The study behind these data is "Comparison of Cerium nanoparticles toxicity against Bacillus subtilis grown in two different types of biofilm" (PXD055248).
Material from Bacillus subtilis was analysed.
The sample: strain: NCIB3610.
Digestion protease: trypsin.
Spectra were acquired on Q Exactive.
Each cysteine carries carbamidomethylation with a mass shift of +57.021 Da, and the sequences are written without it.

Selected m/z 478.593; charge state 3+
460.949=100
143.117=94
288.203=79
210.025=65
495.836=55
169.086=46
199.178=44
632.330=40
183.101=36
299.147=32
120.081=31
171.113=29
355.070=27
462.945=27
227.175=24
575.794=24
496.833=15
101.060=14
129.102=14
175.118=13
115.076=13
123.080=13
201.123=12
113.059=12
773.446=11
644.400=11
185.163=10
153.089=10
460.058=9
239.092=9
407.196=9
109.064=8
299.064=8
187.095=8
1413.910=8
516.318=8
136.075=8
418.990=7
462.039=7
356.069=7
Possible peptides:
#1 AVIDDFEKLDIR (99%)
Modifications: none
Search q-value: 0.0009
Fragment matches: F immonium 120.08, a(2) 143.12, b(2) 171.11, y(1) 175.12, y(2) 288.20, y(4) 516.32, y(9)++ 575.79, y(10)++ 632.33, y(5) 644.40, y(6) 773.45